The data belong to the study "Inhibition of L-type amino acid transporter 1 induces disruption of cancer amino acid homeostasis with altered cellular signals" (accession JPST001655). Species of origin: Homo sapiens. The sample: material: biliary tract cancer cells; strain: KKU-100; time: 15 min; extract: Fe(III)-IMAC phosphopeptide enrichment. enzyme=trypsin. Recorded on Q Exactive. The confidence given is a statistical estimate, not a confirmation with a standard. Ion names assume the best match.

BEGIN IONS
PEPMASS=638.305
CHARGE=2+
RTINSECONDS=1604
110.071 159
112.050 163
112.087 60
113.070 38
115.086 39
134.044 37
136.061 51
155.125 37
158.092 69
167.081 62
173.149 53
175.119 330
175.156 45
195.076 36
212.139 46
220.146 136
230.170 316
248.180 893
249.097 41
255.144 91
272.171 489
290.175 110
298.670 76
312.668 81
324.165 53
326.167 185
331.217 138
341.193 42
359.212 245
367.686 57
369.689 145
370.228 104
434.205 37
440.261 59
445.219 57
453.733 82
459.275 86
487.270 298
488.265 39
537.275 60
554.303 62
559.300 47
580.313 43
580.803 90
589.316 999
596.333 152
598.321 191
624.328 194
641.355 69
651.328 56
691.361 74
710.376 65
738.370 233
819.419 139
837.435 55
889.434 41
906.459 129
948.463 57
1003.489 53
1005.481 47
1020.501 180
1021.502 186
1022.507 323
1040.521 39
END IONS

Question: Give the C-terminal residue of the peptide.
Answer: Arginine [R].

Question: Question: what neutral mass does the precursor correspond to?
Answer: Subtract 1.00728 from the m/z and multiply the result by 2: 1274.595 Da.

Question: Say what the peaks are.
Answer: imm(H) 110.07; imm(R-NH3) 112.09; y(1)-NH3 158.09; y(1) 175.12; whole tag 230.17; y(2)-NH3 255.14; y(2) 272.17; a(1) 331.22; y(3)-H3PO4 341.19; b(1) 359.21; b(4)++ 369.69; y(4)-H3PO4 440.26; b(6)-H3PO4++ 453.73; a(2) 459.28; b(2) 487.27; y(5)-H3PO4 554.30; precursor-H3PO4++ 589.32; a(3) 596.33; b(3) 624.33; y(6)-H3PO4 691.36; a(4) 710.38; b(4) 738.37; b(5) 837.44; b(6)-H3PO4 906.46

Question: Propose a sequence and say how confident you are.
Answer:
* (+229.16)-EQHNVS(+79.97)PR (very strong, 99%)

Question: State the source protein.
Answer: Sulfate transporter (SLC26A2, P50443), residues 7 to 14.